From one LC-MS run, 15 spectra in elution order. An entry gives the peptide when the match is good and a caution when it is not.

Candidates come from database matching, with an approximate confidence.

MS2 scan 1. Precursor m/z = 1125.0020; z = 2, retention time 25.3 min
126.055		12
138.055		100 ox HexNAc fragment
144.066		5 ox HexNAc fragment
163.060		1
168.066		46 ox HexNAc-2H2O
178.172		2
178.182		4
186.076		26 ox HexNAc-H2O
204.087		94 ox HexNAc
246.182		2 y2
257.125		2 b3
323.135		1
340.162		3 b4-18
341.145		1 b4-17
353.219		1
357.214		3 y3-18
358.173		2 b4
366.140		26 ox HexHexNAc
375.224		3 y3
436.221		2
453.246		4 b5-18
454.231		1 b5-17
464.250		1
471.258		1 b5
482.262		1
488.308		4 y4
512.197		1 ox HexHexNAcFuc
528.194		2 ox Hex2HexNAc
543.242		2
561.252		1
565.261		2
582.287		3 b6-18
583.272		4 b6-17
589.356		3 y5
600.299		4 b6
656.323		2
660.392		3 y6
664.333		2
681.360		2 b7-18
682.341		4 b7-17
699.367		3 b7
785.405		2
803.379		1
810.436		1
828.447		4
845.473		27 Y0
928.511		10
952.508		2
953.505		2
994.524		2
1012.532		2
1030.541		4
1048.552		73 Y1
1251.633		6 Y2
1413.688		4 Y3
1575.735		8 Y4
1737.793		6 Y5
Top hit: ANATIEVK, glycosylated (about 1404 Da of glycan, composition uncertain)
Estimated confidence: high, 90%

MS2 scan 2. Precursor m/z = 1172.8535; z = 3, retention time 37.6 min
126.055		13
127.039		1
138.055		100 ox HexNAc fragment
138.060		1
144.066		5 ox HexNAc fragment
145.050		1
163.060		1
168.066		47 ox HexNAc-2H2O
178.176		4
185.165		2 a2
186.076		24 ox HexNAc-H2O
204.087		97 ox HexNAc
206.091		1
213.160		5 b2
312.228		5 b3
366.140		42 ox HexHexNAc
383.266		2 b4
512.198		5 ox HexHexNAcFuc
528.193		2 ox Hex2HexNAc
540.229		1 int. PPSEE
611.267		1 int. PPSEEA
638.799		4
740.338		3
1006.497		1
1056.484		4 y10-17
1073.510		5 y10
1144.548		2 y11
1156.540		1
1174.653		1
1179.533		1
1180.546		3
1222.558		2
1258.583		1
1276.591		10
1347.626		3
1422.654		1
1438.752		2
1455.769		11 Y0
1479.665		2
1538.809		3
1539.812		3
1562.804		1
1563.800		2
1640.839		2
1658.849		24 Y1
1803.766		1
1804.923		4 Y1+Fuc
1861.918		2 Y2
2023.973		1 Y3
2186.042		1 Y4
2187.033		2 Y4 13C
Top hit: VLVAPPSEEANTTK, glycosylated (about 2061 Da of glycan, composition uncertain)
Estimated confidence: high, 90%

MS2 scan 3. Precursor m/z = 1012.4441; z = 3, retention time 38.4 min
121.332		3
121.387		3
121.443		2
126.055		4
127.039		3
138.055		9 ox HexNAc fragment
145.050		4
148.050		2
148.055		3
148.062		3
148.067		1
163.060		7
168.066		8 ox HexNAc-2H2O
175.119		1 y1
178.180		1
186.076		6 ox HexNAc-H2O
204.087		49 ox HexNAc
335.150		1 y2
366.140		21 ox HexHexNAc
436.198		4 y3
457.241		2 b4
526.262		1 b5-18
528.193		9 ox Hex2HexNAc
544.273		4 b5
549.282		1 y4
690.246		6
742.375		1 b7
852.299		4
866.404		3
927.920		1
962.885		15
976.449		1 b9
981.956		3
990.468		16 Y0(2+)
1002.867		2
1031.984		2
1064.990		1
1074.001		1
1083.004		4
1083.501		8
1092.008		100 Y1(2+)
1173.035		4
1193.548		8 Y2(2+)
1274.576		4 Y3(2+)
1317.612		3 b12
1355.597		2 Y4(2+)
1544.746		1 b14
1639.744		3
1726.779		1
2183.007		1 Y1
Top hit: VTQQSPTSM[Oxidation]NQVN[Glycan:HexNAc2Hex4]LTC[Carbamidomethyl]R selected as M+1
Estimated confidence: high, 90%
Mods: oxidation on M9, an N-glycan of composition HexNAc2Hex4 on N13 and carbamidomethylation on C16

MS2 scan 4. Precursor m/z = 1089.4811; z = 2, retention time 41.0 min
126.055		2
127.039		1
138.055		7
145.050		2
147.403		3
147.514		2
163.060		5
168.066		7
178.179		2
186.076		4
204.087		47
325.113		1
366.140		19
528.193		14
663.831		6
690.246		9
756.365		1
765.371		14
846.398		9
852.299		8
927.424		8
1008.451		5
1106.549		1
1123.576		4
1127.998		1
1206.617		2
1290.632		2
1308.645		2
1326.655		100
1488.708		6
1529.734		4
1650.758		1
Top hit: no peptide assigned

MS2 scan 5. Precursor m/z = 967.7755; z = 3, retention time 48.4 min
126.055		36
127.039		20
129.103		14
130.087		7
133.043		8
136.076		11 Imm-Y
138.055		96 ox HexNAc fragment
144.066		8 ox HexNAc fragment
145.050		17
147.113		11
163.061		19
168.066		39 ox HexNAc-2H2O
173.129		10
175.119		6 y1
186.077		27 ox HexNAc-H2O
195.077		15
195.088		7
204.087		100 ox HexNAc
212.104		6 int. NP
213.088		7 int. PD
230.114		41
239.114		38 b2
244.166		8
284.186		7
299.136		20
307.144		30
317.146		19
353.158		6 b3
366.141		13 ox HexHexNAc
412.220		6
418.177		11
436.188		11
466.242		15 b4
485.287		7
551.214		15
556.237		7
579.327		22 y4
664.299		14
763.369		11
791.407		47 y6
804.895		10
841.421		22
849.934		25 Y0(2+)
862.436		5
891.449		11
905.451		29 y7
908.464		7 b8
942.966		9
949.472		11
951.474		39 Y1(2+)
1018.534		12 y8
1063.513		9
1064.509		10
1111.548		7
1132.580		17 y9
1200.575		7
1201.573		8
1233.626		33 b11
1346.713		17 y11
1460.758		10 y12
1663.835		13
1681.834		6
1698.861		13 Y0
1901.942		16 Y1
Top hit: THNLTNLNPDLQYR carrying about 1200 Da of N-glycan of unsettled composition, taking the precursor as the M+2 isotope peak
Estimated confidence: high, 90%

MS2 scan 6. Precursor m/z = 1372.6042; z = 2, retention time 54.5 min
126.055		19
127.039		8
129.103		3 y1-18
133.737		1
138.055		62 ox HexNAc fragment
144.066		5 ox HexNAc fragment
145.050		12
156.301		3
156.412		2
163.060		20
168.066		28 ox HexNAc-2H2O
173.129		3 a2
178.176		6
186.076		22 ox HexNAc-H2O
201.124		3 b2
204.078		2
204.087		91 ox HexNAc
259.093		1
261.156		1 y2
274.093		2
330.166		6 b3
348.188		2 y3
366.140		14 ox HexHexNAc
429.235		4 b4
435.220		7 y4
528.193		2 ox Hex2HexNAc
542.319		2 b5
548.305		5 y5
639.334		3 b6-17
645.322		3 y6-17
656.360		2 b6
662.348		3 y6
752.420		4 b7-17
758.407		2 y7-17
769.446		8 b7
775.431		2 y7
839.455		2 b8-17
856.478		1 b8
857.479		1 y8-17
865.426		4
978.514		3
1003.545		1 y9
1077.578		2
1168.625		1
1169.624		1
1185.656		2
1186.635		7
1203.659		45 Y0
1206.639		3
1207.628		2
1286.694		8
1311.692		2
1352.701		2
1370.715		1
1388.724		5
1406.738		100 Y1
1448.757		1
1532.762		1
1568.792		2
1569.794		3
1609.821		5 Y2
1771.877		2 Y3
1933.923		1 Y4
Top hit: SLEVLN[Glycan:HexNAc2Hex7]LSSNK
Estimated confidence: high, 90%
Mods: an N-glycan of composition HexNAc2Hex7 on N6

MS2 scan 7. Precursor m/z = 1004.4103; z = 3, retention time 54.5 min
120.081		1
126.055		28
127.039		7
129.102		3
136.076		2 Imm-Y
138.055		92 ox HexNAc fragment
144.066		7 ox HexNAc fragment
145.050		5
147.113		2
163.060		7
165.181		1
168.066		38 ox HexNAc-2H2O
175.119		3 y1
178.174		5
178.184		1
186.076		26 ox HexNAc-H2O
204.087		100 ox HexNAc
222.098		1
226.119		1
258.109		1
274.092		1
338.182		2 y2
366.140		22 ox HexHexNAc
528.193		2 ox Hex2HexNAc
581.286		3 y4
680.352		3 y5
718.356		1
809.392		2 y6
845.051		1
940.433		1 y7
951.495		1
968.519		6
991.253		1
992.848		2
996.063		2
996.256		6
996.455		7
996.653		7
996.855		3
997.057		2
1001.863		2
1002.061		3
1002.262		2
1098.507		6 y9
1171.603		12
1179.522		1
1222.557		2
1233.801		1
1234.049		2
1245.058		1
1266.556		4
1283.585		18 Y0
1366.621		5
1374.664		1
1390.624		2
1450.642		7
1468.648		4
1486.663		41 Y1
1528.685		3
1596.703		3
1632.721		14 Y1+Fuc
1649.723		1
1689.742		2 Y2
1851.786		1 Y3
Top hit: N[Glycan:HexNAc3Hex6Fuc1]ATGMEVGWYR
Estimated confidence: high, 90%
Mods: an N-glycan of composition HexNAc3Hex6Fuc1 on N1

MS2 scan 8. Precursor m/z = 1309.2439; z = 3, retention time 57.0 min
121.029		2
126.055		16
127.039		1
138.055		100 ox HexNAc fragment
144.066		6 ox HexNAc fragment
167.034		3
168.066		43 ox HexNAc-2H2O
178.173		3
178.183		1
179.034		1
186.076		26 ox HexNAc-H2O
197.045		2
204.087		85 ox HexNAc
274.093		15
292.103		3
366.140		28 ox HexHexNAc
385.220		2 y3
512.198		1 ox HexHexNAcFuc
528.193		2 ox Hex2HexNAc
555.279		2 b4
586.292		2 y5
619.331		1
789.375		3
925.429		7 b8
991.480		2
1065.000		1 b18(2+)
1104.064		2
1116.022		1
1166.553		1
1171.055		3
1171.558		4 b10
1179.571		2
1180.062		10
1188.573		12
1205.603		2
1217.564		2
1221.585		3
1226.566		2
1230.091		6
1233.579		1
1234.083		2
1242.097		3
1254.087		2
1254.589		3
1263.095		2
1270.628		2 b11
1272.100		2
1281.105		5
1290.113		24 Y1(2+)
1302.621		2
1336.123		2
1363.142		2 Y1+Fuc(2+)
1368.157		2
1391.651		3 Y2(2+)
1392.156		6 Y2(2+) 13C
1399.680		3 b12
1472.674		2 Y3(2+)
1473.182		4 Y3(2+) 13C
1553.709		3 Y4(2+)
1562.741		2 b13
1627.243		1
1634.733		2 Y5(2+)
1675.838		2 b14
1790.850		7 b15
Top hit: HNFRPGTDFVVEYIDSNHTK plus an N-glycan near 1550 Da; its composition is open
Estimated confidence: high, 90%

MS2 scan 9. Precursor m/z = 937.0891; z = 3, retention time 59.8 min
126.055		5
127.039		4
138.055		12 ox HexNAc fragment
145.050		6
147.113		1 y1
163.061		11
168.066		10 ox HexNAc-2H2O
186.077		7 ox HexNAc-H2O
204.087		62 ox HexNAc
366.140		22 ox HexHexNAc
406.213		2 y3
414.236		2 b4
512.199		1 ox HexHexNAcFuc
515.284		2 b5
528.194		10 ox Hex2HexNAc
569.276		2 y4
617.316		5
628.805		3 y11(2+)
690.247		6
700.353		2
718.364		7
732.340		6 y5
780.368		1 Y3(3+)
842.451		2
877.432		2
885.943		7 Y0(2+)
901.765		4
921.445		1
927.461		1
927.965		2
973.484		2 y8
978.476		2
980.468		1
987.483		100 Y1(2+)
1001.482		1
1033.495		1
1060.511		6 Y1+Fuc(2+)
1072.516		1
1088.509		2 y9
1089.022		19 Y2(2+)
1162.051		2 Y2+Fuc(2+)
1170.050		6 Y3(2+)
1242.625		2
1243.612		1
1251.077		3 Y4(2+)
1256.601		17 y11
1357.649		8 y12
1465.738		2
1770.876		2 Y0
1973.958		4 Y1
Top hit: ISN[Glycan:HexNAc2Hex3Fuc1]VTPADAGIYYC[Carbamidomethyl]VK
Estimated confidence: high, 90%
Mods: an N-glycan of composition HexNAc2Hex3Fuc1 on N3 and carbamidomethylation on C14 | Organism: Mus musculus

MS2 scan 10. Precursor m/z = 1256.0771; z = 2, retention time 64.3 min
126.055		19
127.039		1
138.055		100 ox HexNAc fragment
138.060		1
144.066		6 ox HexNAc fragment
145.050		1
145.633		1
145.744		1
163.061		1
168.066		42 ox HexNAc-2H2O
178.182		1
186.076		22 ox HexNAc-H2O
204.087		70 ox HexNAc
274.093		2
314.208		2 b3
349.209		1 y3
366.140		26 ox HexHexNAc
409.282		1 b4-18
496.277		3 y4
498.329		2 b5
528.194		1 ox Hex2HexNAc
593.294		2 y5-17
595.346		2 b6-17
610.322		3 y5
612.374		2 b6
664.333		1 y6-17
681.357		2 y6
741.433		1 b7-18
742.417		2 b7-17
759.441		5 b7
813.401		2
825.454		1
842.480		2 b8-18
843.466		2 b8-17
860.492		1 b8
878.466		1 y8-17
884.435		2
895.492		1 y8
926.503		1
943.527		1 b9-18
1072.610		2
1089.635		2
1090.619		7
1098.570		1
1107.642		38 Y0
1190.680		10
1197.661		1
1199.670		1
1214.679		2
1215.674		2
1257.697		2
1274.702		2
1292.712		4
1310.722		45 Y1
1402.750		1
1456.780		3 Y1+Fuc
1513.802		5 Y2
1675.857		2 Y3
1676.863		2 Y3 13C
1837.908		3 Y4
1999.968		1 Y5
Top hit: VLTLAN[Glycan:HexNAc3Hex4Fuc1]FTTK
Estimated confidence: high, 90%
Mods: an N-glycan of composition HexNAc3Hex4Fuc1 on N6 | Organism: Mus musculus

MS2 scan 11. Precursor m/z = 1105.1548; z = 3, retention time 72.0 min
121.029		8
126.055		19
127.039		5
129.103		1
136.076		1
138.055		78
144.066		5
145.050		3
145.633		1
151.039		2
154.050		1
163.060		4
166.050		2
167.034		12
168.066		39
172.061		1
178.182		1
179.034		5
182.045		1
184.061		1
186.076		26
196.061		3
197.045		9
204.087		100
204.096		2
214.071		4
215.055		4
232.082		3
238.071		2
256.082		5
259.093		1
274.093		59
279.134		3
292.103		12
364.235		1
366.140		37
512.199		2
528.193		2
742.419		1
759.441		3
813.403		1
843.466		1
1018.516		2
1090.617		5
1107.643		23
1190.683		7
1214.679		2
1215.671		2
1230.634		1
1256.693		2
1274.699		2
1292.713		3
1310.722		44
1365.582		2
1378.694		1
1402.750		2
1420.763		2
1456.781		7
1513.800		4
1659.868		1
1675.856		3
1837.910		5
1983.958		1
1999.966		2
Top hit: unknown

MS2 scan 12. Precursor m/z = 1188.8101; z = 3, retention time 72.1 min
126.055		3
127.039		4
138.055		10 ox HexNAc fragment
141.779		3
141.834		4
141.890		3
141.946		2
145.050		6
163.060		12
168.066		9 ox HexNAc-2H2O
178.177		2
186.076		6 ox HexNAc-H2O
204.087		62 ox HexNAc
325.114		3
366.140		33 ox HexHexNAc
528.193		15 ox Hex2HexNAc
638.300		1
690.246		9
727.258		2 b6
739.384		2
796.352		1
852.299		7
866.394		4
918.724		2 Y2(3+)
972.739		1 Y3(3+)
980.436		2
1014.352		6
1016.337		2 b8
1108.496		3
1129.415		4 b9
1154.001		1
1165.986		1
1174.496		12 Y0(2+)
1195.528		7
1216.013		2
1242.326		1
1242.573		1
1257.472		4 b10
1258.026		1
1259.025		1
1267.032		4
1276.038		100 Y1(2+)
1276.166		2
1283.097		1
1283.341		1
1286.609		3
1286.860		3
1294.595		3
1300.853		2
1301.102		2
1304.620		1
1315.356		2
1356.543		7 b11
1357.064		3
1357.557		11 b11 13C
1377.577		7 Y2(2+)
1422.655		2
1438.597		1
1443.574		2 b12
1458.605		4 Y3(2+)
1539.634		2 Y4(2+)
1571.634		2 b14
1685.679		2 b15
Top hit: DEGDYFC[Carbamidomethyl]ELQVSGANPMSSN[Glycan:HexNAc2Hex5]K
Estimated confidence: high, 90%
Mods: carbamidomethylation on C7 and an N-glycan of composition HexNAc2Hex5 on N20 | Organism: Mus musculus

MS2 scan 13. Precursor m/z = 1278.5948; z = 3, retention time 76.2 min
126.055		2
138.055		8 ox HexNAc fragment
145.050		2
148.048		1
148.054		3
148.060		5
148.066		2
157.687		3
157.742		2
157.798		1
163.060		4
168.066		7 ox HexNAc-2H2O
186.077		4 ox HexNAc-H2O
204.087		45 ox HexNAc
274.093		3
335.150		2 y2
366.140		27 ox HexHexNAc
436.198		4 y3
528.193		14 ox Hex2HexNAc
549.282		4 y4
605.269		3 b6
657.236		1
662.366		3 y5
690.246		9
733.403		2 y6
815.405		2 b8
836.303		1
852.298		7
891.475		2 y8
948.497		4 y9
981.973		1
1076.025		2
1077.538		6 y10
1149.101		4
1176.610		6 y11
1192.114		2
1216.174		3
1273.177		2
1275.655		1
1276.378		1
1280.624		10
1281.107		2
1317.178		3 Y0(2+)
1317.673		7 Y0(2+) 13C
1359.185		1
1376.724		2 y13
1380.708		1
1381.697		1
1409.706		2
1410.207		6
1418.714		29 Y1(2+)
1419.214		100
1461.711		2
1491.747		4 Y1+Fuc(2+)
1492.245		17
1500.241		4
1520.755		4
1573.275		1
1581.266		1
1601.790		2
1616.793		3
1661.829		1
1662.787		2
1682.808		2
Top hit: GSQGQFPLTQN[Glycan:HexNAc2Hex4Fuc1]VTVVEGGTAILTC[Carbamidomethyl]R
Estimated confidence: high, 90%
Mods: an N-glycan of composition HexNAc2Hex4Fuc1 on N11 and carbamidomethylation on C24

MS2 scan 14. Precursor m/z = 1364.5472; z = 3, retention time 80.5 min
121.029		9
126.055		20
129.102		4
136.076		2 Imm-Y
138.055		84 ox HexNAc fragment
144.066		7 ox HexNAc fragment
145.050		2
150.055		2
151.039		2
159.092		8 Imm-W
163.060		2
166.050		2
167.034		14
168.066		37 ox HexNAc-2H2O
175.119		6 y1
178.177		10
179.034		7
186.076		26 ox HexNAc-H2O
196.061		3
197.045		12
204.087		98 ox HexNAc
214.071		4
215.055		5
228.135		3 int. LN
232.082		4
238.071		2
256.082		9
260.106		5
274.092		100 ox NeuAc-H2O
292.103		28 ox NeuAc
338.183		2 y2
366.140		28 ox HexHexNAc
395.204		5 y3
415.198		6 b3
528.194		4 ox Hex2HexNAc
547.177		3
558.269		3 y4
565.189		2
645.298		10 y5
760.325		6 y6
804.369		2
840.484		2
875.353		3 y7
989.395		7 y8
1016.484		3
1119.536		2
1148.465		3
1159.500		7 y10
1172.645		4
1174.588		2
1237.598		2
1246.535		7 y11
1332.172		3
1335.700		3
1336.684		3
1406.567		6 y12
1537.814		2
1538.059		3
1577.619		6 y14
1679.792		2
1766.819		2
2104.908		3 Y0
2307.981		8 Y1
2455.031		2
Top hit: LDWLGNC[Carbamidomethyl]SGLNDDSYGYR, glycosylated (about 1986 Da of glycan, composition uncertain), taking the precursor as the M+1 isotope peak
Estimated confidence: high, 90%

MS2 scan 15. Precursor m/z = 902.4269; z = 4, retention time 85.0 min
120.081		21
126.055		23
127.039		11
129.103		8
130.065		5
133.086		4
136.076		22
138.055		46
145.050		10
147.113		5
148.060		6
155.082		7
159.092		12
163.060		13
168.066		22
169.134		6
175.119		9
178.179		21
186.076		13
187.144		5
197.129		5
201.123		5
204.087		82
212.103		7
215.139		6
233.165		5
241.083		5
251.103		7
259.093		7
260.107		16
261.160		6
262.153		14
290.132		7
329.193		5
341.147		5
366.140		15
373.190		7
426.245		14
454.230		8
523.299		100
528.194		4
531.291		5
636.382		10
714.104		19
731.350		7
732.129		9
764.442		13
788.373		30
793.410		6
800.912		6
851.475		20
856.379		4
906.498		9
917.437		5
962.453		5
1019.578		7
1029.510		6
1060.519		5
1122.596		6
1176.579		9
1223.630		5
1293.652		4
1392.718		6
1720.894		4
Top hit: unidentified

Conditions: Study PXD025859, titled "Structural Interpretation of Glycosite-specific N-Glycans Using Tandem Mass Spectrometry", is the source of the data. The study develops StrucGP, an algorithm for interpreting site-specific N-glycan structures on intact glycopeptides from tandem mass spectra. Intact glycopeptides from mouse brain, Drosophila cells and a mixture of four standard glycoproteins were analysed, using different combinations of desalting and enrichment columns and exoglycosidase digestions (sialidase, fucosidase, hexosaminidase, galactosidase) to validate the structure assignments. Conditions of this sample: organism: Mus musculus; material: brain; treatment: hexosaminidase. Proteins were proteolysed with trypsin. MS instrument: Orbitrap Fusion Lumos | fragmentation: HCD.